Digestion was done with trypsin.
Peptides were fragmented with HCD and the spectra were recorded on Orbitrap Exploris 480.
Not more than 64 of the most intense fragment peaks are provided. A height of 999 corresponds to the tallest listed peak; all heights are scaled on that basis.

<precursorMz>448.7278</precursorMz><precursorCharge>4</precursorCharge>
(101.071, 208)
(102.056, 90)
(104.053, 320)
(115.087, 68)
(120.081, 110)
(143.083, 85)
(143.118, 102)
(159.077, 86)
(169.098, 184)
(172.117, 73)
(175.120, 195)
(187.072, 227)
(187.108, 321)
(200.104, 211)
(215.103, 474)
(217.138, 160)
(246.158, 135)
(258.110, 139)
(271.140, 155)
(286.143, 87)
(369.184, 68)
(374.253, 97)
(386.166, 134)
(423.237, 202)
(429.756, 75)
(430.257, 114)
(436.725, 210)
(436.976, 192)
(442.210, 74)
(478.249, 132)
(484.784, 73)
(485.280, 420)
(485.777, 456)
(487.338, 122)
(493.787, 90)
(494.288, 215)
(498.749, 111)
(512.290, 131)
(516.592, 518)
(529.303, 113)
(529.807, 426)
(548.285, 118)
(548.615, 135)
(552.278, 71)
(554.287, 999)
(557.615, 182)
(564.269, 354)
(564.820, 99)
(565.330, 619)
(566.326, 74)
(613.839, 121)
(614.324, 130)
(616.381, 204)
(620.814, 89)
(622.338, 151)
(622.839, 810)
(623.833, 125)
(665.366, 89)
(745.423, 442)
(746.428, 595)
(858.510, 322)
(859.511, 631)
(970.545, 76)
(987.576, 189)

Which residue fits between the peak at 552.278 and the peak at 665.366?
The gap comes to 113.088. The residue that fits is leucine or isoleucine (L/I), residue mass 113.084.

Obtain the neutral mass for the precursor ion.
1790.882 Da; that is (m/z − 1.00728) times 4.

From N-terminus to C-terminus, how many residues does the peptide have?
14 amino acid residues.

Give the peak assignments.
- y1 +R, 175.120
- y3 +TF, 423.237
- y4 +E, 552.278
- y5 +L, 665.366
- y11+++, 478.249
- y12+++ +D, 516.592
- y13+++ +I, 554.287
- b9++, 564.269
- b10++ +L, 620.814
- a2, 217.138
- imm. E, 102.056
- imm. M, 104.053
- imm. F, 120.081

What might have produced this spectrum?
{"MIDRNERPDLETFR": 0.99}

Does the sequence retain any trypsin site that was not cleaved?
1, C-terminal to R4.

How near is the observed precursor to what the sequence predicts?
The deviation from the calculated m/z of 448.7256 is +4.9 ppm.

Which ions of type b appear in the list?
b9 and b10.